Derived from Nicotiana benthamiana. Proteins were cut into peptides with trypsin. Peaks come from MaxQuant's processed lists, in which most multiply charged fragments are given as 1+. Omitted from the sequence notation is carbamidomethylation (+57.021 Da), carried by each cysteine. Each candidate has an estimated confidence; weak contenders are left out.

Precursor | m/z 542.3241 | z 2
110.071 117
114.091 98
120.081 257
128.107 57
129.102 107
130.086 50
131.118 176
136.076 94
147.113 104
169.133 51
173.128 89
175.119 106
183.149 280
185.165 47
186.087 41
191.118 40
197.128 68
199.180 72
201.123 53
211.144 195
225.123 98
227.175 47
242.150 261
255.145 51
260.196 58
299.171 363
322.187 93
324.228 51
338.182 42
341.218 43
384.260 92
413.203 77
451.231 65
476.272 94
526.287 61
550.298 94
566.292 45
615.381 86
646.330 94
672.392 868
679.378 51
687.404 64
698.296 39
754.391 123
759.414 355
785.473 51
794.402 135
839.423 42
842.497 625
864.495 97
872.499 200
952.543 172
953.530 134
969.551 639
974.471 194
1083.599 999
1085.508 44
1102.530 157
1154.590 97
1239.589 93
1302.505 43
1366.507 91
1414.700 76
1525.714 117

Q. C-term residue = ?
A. It is lysine (K).

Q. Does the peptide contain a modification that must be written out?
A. None.

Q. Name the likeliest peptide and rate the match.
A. IQGLPVSELK
How sure: 0.99

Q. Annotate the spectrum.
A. y6 at 672.39, y8 at 842.50, b3 at 299.17, b2 at 242.15, y9-H2O at 952.54, y9-NH3 at 953.53, y1-H2O at 129.10, y1 at 147.11, b2-NH3 at 225.12, y4 at 476.27, internal PVSE at 413.20, internal PVSEL at 526.29, y2 at 260.20, y7 at 785.47, y1-NH3 at 130.09